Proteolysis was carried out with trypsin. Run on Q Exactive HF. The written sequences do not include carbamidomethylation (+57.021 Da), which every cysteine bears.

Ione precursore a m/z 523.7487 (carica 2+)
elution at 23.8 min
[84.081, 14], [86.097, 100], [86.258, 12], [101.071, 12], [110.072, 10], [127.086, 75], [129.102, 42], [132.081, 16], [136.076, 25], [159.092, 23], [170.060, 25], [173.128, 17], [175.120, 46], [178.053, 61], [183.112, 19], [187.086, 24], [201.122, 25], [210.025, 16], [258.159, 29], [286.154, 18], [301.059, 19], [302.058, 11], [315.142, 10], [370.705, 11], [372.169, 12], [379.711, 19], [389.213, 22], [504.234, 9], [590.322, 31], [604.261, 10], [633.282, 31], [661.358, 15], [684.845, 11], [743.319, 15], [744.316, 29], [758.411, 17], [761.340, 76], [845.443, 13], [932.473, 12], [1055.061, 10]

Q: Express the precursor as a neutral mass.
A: M = (m/z − 1.00728) × 2 = 1045.483 Da.

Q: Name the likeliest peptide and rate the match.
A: VWQEDVDR
Estimated probability: 98%

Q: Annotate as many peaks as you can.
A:
101.071	immonium Q
159.092	immonium W
175.120	y1
258.159	a2
286.154	b2
372.169	y6-H2O 2+
389.213	y3
633.282	y5
744.316	y6-NH3
761.340	y6